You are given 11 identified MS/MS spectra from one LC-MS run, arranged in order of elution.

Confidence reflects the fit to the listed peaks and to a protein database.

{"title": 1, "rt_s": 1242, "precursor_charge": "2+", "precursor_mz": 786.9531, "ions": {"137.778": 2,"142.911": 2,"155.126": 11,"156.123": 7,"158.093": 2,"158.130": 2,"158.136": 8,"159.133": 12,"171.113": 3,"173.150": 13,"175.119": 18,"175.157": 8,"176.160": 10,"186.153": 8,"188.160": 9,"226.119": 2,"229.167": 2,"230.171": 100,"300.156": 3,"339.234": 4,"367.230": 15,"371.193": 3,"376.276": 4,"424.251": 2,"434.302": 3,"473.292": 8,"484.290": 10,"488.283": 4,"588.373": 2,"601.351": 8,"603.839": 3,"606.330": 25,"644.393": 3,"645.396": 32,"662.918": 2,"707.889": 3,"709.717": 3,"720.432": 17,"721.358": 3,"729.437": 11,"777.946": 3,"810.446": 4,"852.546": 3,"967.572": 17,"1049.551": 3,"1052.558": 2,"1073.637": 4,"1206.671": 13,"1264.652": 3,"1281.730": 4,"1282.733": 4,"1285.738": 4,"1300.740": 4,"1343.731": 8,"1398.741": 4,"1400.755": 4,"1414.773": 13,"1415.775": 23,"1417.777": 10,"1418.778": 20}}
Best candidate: [TMT6plex]-HGAK[TMT6plex]DK[TMT6plex]DD
Reliability: 98%
Molecular formula: C59[13C]12H116N15[15N]3O21; Matched intensity: 42%
Fragment ions: [(230.17, "whole tag"), (339.23, "a1"), (367.23, "b1"), (424.25, "b2"), (484.29, "b5^2+"), (601.35, "int GAK[TMT6plex]D"), (603.84, "y7^2+"), (606.33, "y3"), (662.92, "b6^2+"), (720.43, "b7^2+"), (721.36, "y4"), (777.95, "parent-18^2+"), (852.55, "b4"), (967.57, "b5"), (1206.67, "y7")]

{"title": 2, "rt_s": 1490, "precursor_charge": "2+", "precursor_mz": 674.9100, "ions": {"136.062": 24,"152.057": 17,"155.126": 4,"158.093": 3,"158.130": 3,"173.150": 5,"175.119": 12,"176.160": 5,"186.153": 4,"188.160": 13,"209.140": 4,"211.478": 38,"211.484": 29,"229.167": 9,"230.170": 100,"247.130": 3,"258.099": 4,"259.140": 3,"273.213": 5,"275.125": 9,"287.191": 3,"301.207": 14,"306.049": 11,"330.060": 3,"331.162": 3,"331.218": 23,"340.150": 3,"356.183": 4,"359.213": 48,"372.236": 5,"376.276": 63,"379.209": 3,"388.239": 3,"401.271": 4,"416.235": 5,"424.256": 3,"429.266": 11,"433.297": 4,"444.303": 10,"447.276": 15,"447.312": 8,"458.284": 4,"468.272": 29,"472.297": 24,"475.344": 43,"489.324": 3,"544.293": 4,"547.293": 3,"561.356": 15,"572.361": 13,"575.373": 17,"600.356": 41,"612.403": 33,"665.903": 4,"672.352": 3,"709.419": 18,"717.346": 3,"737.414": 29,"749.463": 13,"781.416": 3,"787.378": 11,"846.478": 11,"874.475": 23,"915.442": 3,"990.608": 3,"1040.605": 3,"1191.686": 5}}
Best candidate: [TMT6plex]-ELQHHVK[TMT6plex]
Reliability: 99%
Molecular formula: C55[13C]8H103N15[15N]2O15; Matched intensity: 57%; Species: Mus musculus
Fragment ions: [(230.17, "whole tag"), (247.13, "int HH-28"), (275.13, "int HH"), (331.22, "a1"), (359.21, "b1"), (376.28, "y1"), (379.21, "int LQH"), (444.30, "a2"), (472.30, "b2"), (475.34, "y2"), (572.36, "a3"), (600.36, "b3"), (612.40, "y3"), (665.90, "parent-18^2+"), (709.42, "a4"), (737.41, "b4"), (749.46, "y4"), (846.48, "a5"), (874.48, "b5"), (990.61, "y6")]

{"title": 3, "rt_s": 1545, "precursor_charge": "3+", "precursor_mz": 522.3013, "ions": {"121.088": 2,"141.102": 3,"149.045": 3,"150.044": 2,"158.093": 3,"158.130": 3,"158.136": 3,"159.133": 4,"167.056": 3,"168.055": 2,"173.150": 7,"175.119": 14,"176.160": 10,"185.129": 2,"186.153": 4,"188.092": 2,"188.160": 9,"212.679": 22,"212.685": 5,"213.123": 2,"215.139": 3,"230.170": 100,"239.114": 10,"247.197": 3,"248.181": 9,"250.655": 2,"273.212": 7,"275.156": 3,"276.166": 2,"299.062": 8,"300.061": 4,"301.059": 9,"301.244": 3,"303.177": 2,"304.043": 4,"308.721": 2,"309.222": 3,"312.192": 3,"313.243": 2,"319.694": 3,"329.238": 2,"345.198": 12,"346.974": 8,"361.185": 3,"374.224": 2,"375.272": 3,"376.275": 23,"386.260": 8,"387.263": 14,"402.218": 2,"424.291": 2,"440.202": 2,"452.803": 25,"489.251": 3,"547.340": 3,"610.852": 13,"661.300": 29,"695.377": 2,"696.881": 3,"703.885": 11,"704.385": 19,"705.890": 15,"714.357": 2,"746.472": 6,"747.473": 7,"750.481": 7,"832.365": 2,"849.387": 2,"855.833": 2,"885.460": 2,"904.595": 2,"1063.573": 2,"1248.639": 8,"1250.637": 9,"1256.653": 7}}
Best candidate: [TMT6plex]-DGSGDGNK[TMT6plex]K[TMT6plex]
Reliability: 99%
Molecular formula: C57[13C]12H116N15[15N]3O22; Matched intensity: 39%; Species: Mus musculus
Fragment ions: [(230.17, "whole tag"), (345.20, "b1"), (374.22, "a2"), (376.28, "y1"), (402.22, "b2"), (424.29, "y3^2+"), (452.80, "y4^2+"), (489.25, "b3"), (610.85, "y8^2+"), (661.30, "b5"), (832.37, "b7"), (904.60, "y4")]

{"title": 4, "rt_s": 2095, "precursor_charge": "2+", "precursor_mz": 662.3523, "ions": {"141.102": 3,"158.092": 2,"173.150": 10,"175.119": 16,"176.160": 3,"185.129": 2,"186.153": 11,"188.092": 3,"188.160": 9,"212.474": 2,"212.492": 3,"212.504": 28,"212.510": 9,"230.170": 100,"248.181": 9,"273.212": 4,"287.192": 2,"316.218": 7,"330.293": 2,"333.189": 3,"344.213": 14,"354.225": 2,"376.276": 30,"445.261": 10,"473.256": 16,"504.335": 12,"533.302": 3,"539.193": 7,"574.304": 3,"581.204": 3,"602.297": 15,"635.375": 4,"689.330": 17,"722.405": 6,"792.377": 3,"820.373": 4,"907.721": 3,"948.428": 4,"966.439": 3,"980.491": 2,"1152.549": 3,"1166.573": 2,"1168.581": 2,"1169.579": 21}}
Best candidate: [TMT6plex]-NEESMQK[TMT6plex]
Reliability: 99%
Molecular formula: C49[13C]8H96N12[15N]2O19S; Matched intensity: 59%; Species: Mus musculus
Fragment ions: [(230.17, "whole tag"), (316.22, "a1"), (344.21, "b1"), (376.28, "y1"), (445.26, "a2"), (473.26, "b2"), (504.34, "y2"), (574.30, "a3"), (602.30, "b3"), (635.38, "y3"), (689.33, "b4"), (722.41, "y4"), (792.38, "a5"), (820.37, "b5"), (948.43, "b6"), (980.49, "y6")]

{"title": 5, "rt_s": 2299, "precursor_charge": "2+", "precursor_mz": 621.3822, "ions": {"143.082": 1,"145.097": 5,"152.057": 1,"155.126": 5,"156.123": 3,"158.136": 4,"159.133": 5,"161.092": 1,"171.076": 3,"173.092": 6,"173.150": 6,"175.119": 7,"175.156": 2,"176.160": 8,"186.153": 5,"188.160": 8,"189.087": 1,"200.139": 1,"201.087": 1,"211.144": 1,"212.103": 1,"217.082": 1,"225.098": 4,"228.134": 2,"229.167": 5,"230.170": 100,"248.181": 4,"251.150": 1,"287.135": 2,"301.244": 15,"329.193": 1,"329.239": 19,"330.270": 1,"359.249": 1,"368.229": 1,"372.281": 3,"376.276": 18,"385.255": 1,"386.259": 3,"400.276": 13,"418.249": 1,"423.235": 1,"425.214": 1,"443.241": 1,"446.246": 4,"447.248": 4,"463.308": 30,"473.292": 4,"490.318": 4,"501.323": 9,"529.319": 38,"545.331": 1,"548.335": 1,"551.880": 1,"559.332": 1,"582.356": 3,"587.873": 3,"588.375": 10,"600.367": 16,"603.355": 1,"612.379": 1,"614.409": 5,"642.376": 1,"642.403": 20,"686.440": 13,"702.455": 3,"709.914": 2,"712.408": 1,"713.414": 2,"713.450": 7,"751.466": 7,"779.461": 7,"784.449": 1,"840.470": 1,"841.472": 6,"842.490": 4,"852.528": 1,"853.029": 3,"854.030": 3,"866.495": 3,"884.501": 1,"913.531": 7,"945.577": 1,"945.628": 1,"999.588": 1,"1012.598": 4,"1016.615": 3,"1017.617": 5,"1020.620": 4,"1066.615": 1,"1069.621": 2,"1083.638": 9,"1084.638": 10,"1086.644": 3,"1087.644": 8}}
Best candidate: [TMT6plex]-VAELHSK[TMT6plex]
Reliability: 99%
Molecular formula: C50[13C]8H98N12[15N]2O15; Matched intensity: 59%
Fragment ions: [(230.17, "whole tag"), (301.24, "a1"), (329.24, "b1"), (359.25, "y1-17"), (372.28, "a2"), (376.28, "y1"), (400.28, "b2"), (463.31, "y2"), (501.32, "a3"), (529.32, "b3"), (582.36, "y3-18"), (600.37, "y3"), (612.38, "parent-18^2+"), (614.41, "a4"), (642.40, "b4"), (713.45, "y4"), (751.47, "a5"), (779.46, "b5"), (842.49, "y5"), (866.50, "b6"), (913.53, "y6")]

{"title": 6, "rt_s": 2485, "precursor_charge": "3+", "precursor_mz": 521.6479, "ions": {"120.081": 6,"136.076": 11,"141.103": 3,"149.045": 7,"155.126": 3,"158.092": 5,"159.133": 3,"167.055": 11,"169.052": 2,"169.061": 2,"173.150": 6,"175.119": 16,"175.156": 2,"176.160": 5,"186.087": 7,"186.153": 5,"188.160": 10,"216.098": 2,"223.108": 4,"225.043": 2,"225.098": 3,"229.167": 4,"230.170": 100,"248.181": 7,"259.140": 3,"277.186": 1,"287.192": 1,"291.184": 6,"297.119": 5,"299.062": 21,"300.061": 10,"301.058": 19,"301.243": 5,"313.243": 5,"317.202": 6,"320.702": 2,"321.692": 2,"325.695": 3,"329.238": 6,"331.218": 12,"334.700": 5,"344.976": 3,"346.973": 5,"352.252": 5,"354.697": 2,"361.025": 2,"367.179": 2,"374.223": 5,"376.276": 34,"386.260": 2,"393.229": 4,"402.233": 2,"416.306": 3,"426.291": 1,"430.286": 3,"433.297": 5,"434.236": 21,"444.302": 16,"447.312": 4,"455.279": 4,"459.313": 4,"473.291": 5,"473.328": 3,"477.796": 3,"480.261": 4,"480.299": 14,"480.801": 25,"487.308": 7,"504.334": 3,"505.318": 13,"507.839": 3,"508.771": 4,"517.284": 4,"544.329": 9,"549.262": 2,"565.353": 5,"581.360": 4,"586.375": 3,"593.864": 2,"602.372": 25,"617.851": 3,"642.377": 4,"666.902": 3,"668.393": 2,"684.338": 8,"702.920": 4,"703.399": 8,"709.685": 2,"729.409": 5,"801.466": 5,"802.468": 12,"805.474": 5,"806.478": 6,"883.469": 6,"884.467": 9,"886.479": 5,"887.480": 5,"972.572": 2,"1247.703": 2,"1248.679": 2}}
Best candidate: [TMT6plex]-VTNIK[TMT6plex]DGTTR
Reliability: 90%
Molecular formula: C61[13C]8H121N17[15N]2O21; Matched intensity: 26%; Species: Mus musculus
Fragment ions: [(158.09, "y1-17"), (175.12, "y1"), (230.17, "whole tag"), (259.14, "y2-17"), (301.24, "a1"), (329.24, "b1"), (430.29, "b2"), (434.24, "y4"), (507.84, "b5^2+"), (544.33, "b3"), (549.26, "y5"), (565.35, "b6^2+"), (593.86, "b7^2+"), (617.85, "y9^2+")]

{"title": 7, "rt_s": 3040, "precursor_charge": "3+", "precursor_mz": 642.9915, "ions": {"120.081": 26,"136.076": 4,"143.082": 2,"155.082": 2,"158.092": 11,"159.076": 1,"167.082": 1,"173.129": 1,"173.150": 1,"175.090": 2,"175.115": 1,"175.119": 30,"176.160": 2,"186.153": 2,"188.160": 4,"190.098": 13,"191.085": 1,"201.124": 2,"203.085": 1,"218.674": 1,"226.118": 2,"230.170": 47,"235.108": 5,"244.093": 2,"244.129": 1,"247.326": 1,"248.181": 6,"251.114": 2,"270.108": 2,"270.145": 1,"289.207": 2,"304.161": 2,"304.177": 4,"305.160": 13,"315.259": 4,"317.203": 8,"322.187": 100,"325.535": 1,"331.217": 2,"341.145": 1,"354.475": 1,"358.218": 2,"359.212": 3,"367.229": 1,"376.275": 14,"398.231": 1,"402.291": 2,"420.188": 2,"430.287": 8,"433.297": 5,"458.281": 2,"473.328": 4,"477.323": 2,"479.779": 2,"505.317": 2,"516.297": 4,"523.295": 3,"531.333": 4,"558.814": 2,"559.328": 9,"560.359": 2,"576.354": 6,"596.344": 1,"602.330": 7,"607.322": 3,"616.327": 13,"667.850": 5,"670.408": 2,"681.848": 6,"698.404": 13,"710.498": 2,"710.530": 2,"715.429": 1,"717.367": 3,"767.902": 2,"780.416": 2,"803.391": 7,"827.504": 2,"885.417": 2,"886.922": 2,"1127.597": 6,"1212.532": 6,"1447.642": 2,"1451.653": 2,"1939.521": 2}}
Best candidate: [TMT6plex]-SLERPSSSASMAGDFR
Reliability: 99%
Molecular formula: C77[13C]4H132N23[15N]O28S; Matched intensity: 68%; Species: Mus musculus
Fragment ions: [(120.08, "imm F"), (158.09, "y1-17"), (159.08, "int SA"), (175.09, "int MA-28"), (175.12, "y1"), (203.09, "int MA"), (230.17, "whole tag"), (244.09, "int AGD"), (289.21, "a1"), (304.18, "y2-18"), (305.16, "y2-17"), (317.20, "b1"), (322.19, "y2"), (358.22, "b4^2+"), (398.23, "b5-17^2+"), (402.29, "a2"), (420.19, "y3-17"), (430.29, "b2"), (531.33, "a3"), (559.33, "b3"), (607.32, "b10-18^2+"), (616.33, "b10^2+"), (681.85, "b11^2+"), (698.40, "b4-17"), (715.43, "b4"), (717.37, "b12^2+"), (803.39, "b14^2+"), (1127.60, "b9-17"), (1212.53, "y12")]

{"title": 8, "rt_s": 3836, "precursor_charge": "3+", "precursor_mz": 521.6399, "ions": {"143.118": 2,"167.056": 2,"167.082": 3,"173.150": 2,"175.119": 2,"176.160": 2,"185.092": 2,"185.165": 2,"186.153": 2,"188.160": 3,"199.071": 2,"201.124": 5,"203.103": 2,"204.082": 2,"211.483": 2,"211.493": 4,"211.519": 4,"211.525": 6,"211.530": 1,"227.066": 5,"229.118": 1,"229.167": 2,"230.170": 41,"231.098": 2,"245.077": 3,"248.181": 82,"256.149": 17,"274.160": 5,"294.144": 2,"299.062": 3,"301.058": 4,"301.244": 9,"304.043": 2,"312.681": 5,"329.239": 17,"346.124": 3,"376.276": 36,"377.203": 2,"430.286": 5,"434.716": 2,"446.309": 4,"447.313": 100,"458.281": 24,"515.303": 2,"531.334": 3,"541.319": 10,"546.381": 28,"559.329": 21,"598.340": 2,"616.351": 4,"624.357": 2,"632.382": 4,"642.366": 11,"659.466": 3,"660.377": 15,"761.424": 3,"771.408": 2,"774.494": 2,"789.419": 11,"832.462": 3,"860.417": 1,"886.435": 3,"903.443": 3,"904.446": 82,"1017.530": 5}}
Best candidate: [TMT6plex]-VETTEDLVAK[TMT6plex]
Reliability: 99%
Molecular formula: C63[13C]8H121N13[15N]2O23; Matched intensity: 71%; Species: Mus musculus
Fragment ions: [(185.09, "int TT-18"), (201.12, "int DL-28"), (203.10, "int TT"), (227.07, "int ED-18"), (229.12, "int DL"), (230.17, "whole tag"), (231.10, "int ET"), (245.08, "int ED"), (301.24, "a1"), (329.24, "b1"), (346.12, "int TED"), (376.28, "y1"), (430.29, "a2"), (447.31, "y2"), (458.28, "b2"), (531.33, "a3"), (541.32, "b3-18"), (546.38, "y3"), (559.33, "b3"), (632.38, "a4"), (642.37, "b4-18"), (659.47, "y4"), (660.38, "b4"), (761.42, "a5"), (771.41, "b5-18"), (774.49, "y5"), (789.42, "b5"), (886.44, "b6-18"), (904.45, "b6"), (1017.53, "b7")]

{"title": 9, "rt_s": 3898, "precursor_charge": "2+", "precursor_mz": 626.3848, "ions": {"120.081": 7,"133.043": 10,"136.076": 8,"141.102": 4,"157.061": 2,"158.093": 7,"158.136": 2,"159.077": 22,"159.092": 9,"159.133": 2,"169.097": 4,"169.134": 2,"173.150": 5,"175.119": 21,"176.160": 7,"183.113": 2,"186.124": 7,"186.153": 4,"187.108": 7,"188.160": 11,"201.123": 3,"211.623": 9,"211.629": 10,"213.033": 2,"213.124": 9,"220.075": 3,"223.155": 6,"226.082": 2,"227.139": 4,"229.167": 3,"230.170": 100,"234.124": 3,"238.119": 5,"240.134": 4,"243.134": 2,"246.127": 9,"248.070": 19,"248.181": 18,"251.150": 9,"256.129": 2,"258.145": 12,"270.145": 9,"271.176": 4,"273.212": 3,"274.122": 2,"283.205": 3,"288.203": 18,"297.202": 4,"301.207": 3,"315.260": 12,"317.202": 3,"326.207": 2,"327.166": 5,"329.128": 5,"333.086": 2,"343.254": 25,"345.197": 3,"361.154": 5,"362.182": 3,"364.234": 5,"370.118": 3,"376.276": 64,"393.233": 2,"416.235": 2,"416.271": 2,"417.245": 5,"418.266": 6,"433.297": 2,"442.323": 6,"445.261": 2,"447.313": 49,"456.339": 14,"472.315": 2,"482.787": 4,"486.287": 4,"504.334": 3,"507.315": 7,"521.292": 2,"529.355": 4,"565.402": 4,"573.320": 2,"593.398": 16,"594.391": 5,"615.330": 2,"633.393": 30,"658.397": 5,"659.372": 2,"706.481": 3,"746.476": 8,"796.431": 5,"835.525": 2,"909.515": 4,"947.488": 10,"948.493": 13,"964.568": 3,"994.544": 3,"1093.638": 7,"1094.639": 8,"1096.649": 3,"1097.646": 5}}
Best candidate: [TMT6plex]-LLHIEELR
Reliability: 99%
Molecular formula: C54[13C]4H99N14[15N]O15; Matched intensity: 31%; Species: Mus musculus
Fragment ions: [(158.09, "y1-17"), (175.12, "y1"), (230.17, "whole tag"), (271.18, "y2-17"), (288.20, "y2"), (315.26, "a1"), (343.25, "b1"), (417.25, "y3"), (418.27, "b5^2+"), (456.34, "b2"), (482.79, "b6^2+"), (565.40, "a3"), (593.40, "b3"), (659.37, "y5"), (706.48, "b4"), (796.43, "y6"), (835.53, "b5"), (909.52, "y7"), (964.57, "b6")]

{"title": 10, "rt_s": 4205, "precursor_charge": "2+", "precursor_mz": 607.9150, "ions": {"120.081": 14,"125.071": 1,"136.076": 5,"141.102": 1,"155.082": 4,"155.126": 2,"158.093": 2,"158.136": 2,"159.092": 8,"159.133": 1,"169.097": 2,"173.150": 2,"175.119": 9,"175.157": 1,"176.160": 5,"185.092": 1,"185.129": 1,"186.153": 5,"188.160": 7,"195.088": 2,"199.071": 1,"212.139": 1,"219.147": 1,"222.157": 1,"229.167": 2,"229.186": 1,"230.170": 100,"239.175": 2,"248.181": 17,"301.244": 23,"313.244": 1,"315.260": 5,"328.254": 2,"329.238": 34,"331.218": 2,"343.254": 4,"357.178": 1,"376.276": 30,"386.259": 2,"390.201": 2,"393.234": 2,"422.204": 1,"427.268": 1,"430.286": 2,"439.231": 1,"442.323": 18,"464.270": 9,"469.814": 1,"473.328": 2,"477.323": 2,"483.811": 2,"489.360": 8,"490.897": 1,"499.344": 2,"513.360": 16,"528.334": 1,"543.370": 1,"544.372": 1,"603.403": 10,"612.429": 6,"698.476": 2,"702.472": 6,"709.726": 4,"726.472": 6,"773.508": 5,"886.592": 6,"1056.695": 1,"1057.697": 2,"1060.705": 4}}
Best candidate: [TMT6plex]-VIAVNLK[TMT6plex]
Reliability: 99%
Molecular formula: C51[13C]8H105N11[15N]2O13; Matched intensity: 62%; Species: Mus musculus
Fragment ions: [(230.17, "whole tag"), (301.24, "a1"), (329.24, "b1"), (376.28, "y1"), (442.32, "b2"), (489.36, "y2"), (513.36, "b3"), (603.40, "y3"), (612.43, "b4"), (698.48, "a5"), (702.47, "y4"), (726.47, "b5"), (773.51, "y5"), (886.59, "y6")]

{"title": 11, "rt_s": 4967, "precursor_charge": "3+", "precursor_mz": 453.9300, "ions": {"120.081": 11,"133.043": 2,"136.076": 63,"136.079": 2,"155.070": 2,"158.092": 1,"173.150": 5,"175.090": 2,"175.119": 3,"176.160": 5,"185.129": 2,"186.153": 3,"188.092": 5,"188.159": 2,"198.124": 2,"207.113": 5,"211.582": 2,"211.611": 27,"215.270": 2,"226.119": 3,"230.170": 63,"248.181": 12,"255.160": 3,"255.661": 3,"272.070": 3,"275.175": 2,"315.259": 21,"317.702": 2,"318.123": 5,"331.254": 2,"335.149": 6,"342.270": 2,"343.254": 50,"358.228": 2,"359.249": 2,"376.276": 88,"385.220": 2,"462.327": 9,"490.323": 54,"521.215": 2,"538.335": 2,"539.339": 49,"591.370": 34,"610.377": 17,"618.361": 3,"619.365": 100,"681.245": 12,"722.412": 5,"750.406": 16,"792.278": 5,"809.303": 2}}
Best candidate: [TMT6plex]-LFEMAYK[TMT6plex]
Reliability: 99%
Molecular formula: C59[13C]8H104N10[15N]2O15S; Matched intensity: 81%; Species: Mus musculus
Fragment ions: [(120.08, "imm F"), (136.08, "imm Y"), (230.17, "whole tag"), (315.26, "a1"), (343.25, "b1"), (359.25, "y1-17"), (376.28, "y1"), (462.33, "a2"), (490.32, "b2"), (539.34, "y2"), (591.37, "a3"), (610.38, "y3"), (619.37, "b3"), (722.41, "a4"), (750.41, "b4")]

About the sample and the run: The sample under study is from Mus musculus. Sample conditions: material: liver. The digestion used trypsin. Spectrometer: Q Exactive HF.